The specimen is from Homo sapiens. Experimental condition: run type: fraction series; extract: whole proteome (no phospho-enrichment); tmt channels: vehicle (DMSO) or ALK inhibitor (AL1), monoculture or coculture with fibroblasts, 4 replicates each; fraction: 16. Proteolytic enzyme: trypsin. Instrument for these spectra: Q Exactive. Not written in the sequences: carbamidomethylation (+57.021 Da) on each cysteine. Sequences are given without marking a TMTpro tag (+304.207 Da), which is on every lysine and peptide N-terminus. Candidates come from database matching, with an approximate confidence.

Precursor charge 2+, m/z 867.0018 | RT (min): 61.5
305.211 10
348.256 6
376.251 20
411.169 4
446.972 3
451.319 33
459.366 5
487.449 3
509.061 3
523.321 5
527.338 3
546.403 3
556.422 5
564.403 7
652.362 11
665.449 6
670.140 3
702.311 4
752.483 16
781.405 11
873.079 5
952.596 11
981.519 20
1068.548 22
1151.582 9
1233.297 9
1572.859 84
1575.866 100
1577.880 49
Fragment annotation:
| m/z | ion |
|---|---|
| 451.32 | y1 +K |
| 564.40 | y2 +L |
| 665.45 | y3 +T |
| 752.48 | y4 +S |
| 952.60 | y6 +SL |
| 376.25 | b1 +A |
| 523.32 | b2 +F |
| 652.36 | b3 +E |
| 781.41 | b4 +E |
| 981.52 | b6 +SL |
| 1068.55 | b7 +S |
| 1151.58 | b8-H2O |
| 348.26 | a1 |
Possible sequences:
1. AFEESLSTLK 99%
Modifications: only the fixed ones
Precursor mass error: -0.8 ppm
Share of listed intensity explained: 38%
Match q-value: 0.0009
Precursor neutral mass: 1731.989 Da